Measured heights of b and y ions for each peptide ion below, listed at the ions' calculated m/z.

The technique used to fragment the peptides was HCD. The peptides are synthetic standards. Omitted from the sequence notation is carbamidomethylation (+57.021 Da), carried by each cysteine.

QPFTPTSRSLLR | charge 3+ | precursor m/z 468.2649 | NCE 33
(175.119 | 20) [y1]
(288.203 | 5) [y2]
(366.230 | 3) [y6 2+]
(401.287 | 1) [y3]
(416.754 | 5) [y7 2+]
(465.280 | 100) [y8 2+]
(488.319 | 6) [y4]
(515.804 | 29) [y9 2+]
(589.338 | 59) [y10 2+]
(637.864 | 6) [y11 2+]

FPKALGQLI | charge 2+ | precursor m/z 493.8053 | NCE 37
(132.102 | 66) [y1]
(245.128 | 15) [b2]
(245.186 | 37) [y2]
(279.176 | 6) [b5 2+]
(307.687 | 2) [b6 2+]
(371.716 | 5) [b7 2+]
(373.223 | 14) [b3]
(444.261 | 27) [b4]
(557.345 | 27) [b5]
(614.366 | 22) [b6]
(742.425 | 100) [b7]
(839.535 | 5) [y8]
(855.509 | 13) [b8]

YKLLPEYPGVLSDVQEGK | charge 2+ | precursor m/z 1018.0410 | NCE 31
(147.113 | 3) [y1]
(204.134 | 12) [y2]
(292.166 | 52) [b2]
(333.177 | 12) [y3]
(405.250 | 63) [b3]
(461.235 | 10) [y4]
(518.334 | 56) [b4]
(560.304 | 19) [y5]
(564.798 | 4) [y11 2+]
(646.330 | 4) [y12 2+]
(675.331 | 7) [y6]
(744.429 | 6) [b6]
(759.378 | 9) [y14 2+]
(762.363 | 20) [y7]
(815.920 | 7) [y15 2+]
(875.447 | 18) [y8]
(907.492 | 12) [b7]
(936.509 | 2) [y17 2+]
(974.515 | 3) [y9]
(1031.537 | 7) [y10]
(1128.589 | 81) [y11]
(1160.635 | 3) [b10]
(1291.653 | 17) [y12]
(1420.695 | 5) [y13]
(1475.778 | 2) [b13]
(1517.748 | 100) [y14]
(1574.846 | 2) [b14]
(1630.832 | 9) [y15]
(1702.905 | 1) [b15]
(1743.916 | 3) [y16]

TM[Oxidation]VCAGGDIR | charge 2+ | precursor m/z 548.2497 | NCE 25
(175.119 | 3) [y1]
(249.090 | 69) [b2]
(288.203 | 38) [y2]
(348.159 | 27) [b3]
(374.674 | 2) [y7 2+]
(403.230 | 1) [y3]
(424.208 | 5) [y8 2+]
(460.251 | 3) [y4]
(497.726 | 10) [y9 2+]
(508.189 | 7) [b4]
(517.273 | 24) [y5]
(579.227 | 5) [b5]
(588.310 | 27) [y6]
(636.248 | 1) [b6]
(748.341 | 64) [y7]
(808.296 | 8) [b8]
(847.409 | 100) [y8]
(994.444 | 1) [y9]

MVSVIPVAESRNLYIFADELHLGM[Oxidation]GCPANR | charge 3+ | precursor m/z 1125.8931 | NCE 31
(175.119 | 24) [y1]
(231.116 | 54) [b2]
(318.148 | 72) [b3]
(417.217 | 63) [b4]
(457.252 | 28) [y4]
(530.301 | 15) [b5]
(564.755 | 41) [y10 2+]
(617.282 | 9) [y5]
(621.298 | 6) [y11 2+]
(674.304 | 26) [y6]
(685.819 | 11) [y12 2+]
(743.332 | 9) [y13 2+]
(852.385 | 9) [y15 2+]
(878.361 | 69) [y8]
(991.445 | 44) [y9]
(1128.504 | 28) [y10]
(1193.117 | 17) [b21 2+]
(1225.589 | 6) [y21 2+]
(1241.588 | 15) [y11]
(1249.659 | 13) [b22 2+]
(1370.630 | 15) [y12]
(1375.163 | 6) [y24 2+]
(1423.689 | 100) [y25 2+]
(1480.231 | 17) [y26 2+]
(1485.657 | 7) [y13]
(1559.825 | 7) [b14]
(1573.281 | 15) [y28 2+]
(1622.816 | 6) [y29 2+]

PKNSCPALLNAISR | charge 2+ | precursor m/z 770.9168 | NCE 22
(175.119 | 7) [y1]
(226.155 | 50) [b2]
(262.151 | 8) [y2]
(340.198 | 17) [b3]
(375.235 | 3) [y3]
(427.230 | 8) [b4]
(446.272 | 3) [y4]
(560.315 | 13) [y5]
(587.261 | 63) [b5]
(658.343 | 4) [y12 2+]
(673.399 | 14) [y6]
(684.313 | 2) [b6]
(722.390 | 27) [y13 2+]
(755.350 | 6) [b7]
(786.483 | 5) [y7]
(857.520 | 5) [y8]
(868.435 | 10) [b8]
(954.573 | 100) [y9]
(981.519 | 10) [b9]
(1114.604 | 14) [y10]
(1166.599 | 2) [b11]
(1201.636 | 21) [y11]
(1279.683 | 4) [b12]
(1315.679 | 48) [y12]
(1366.715 | 5) [b13]

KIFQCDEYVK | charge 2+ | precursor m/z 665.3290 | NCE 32
(147.113 | 51) [y1]
(242.186 | 15) [b2]
(246.181 | 25) [y2]
(389.255 | 7) [b3]
(409.245 | 17) [y3]
(461.210 | 2) [b7 2+]
(517.313 | 3) [b4]
(538.287 | 20) [y4]
(544.740 | 5) [y8 2+]
(653.314 | 8) [y5]
(792.371 | 15) [b6]
(813.345 | 29) [y6]
(921.413 | 29) [b7]
(941.403 | 20) [y7]
(1084.477 | 29) [b8]
(1088.472 | 100) [y8]
(1183.545 | 14) [b9]
(1201.556 | 29) [y9]

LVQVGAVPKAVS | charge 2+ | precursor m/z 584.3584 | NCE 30
(106.050 | 8) [y1]
(205.118 | 6) [y2]
(213.160 | 31) [b2]
(341.218 | 86) [b3]
(404.250 | 3) [y4]
(440.287 | 14) [b4]
(478.282 | 7) [y10 2+]
(482.303 | 5) [b10 2+]
(497.308 | 3) [b5]
(501.303 | 100) [y5]
(568.345 | 9) [b6]
(600.372 | 14) [y6]
(667.414 | 7) [b7]
(671.409 | 9) [y7]
(728.430 | 63) [y8]
(827.499 | 32) [y9]
(955.557 | 11) [y10]
(963.599 | 8) [b10]
(1054.625 | 1) [y11]
(1062.667 | 1) [b11]

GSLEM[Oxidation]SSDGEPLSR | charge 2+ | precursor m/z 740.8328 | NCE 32
(145.061 | 2) [b2]
(175.119 | 9) [y1]
(258.145 | 6) [b3]
(262.151 | 14) [y2]
(375.235 | 4) [y3]
(387.187 | 9) [b4]
(472.288 | 100) [y4]
(534.223 | 4) [b5]
(547.743 | 3) [y10 2+]
(601.330 | 7) [y5]
(612.264 | 2) [y11 2+]
(658.352 | 52) [y6]
(773.379 | 28) [y7]
(860.411 | 42) [y8]
(947.443 | 78) [y9]
(1009.378 | 1) [b10]
(1094.478 | 33) [y10]
(1223.521 | 13) [y11]

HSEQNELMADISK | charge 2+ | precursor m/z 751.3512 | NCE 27
(147.113 | 20) [y1]
(225.098 | 85) [b2]
(234.145 | 86) [y2]
(347.229 | 54) [y3]
(354.141 | 9) [b3]
(419.688 | 10) [b7 2+]
(462.256 | 12) [y4]
(482.199 | 10) [b4]
(533.293 | 29) [y5]
(578.240 | 8) [b10 2+]
(664.333 | 38) [y6]
(678.298 | 7) [b12 2+]
(725.285 | 12) [b6]
(777.417 | 10) [y7]
(838.369 | 52) [b7]
(906.460 | 9) [y8]
(969.409 | 35) [b8]
(1020.503 | 15) [y9]
(1040.447 | 25) [b9]
(1148.562 | 12) [y10]
(1155.474 | 100) [b10]
(1268.558 | 46) [b11]
(1277.604 | 77) [y11]
(1364.636 | 50) [y12]

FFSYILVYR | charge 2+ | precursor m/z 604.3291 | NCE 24
(175.119 | 9) [y1]
(295.144 | 37) [b2]
(338.182 | 9) [y2]
(382.176 | 14) [b3]
(437.251 | 9) [y3]
(530.795 | 8) [y8 2+]
(545.239 | 6) [b4]
(550.335 | 32) [y4]
(663.419 | 29) [y5]
(826.482 | 29) [y6]
(913.514 | 100) [y7]
(1060.583 | 12) [y8]

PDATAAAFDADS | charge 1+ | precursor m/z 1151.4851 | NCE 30
(213.087 | 46) [b2]
(284.124 | 100) [b3]
(385.172 | 76) [b4]
(456.209 | 72) [b5]
(527.246 | 76) [b6]
(598.283 | 64) [b7]

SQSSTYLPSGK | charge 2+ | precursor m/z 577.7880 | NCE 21
(204.134 | 2) [y2]
(216.098 | 83) [b2]
(291.166 | 2) [y3]
(303.130 | 14) [b3]
(388.219 | 51) [y4]
(390.162 | 3) [b4]
(491.210 | 2) [b5]
(501.303 | 10) [y5]
(534.272 | 4) [y10 2+]
(654.273 | 3) [b6]
(664.366 | 14) [y6]
(765.414 | 13) [y7]
(767.357 | 8) [b7]
(852.446 | 23) [y8]
(939.478 | 100) [y9]

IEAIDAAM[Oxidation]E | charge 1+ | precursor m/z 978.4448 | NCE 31
(243.134 | 55) [b2]
(295.096 | 73) [y2]
(314.171 | 100) [b3]
(366.133 | 40) [y3]
(427.255 | 7) [b4]
(437.170 | 13) [y4]
(542.282 | 16) [b5]
(552.197 | 14) [y5]
(613.319 | 15) [b6]
(665.281 | 9) [y6]
(684.356 | 18) [b7]
(736.318 | 4) [y7]